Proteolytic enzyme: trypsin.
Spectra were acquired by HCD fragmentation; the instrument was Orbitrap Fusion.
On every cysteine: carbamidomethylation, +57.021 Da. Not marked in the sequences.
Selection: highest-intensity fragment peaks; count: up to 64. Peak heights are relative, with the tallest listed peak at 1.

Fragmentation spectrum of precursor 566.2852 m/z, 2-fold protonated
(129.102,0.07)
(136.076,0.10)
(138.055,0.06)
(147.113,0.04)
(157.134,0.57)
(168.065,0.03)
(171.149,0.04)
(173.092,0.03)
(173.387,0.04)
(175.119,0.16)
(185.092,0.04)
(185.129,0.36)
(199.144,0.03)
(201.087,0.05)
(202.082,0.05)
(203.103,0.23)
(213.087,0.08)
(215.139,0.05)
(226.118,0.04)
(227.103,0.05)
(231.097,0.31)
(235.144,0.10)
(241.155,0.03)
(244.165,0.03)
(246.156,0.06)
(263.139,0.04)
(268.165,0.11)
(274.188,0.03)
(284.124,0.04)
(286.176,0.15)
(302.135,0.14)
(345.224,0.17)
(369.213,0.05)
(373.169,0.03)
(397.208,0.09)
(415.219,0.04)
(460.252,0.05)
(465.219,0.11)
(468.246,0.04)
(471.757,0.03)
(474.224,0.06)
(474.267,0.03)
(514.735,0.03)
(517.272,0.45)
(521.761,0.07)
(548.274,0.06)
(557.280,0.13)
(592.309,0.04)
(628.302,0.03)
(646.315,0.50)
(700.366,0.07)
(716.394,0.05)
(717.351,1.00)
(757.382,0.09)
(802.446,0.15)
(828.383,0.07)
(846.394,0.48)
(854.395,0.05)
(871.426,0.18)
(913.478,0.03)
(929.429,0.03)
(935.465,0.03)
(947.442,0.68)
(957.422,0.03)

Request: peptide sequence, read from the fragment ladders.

The uncharged mass of the precursor at m/z 566.2852 (2+) is 1130.556 Da.

y ladder from the C-terminus, baseline water + proton = 19.018:
y1 175.119: +156.101 = R
y2 246.156: +71.037 = A
y3 345.224: +99.068 = V
y4 460.252: +115.028 = D
y5 517.272: +57.020 = G
y6 646.315: +129.043 = E
y7 717.351: +71.036 = A
y8 846.394: +129.043 = E
y9 947.442: +101.048 = T
End of the y ladder to MH+: 184.12 = possibly A + L/I

In the b series, reading runs from the N-terminus and begins at a proton (1.007):
b2 185.129: +184.122 = possibly A + L/I
b3 286.176: +101.047 = T
b4 415.219: +129.043 = E

What the steps support is <gap 184.122>TEAEGDVAR; they leave the rest open.

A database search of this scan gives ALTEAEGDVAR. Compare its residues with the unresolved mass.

184.122 Da is AL, whose residues add up to 184.121.
Peptide mass: 1130.557 Da (calculated).

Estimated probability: 0.99
Labelled peaks: a2 157.13, internal EA-CO 173.09, y1 175.12, b2 185.13, internal EA 201.09, internal TE-CO 203.10, internal TE-H2O 213.09, internal LT 215.14, internal TE 231.10, y2 246.16, b3-H2O 268.17, internal TEA-H2O 284.12, b3 286.18, internal TEA 302.14, y3 345.22, b4-H2O 397.21, b4 415.22, y4 460.25, y9-H2O++ 465.22, b5-H2O 468.25, y9++ 474.22, y5 517.27, y10-H2O++ 521.76, p-H2O++ 557.28, y6-H2O 628.30, y6 646.32, y7 717.35, y8-H2O 828.38, y8 846.39, y9-H2O 929.43, y9 947.44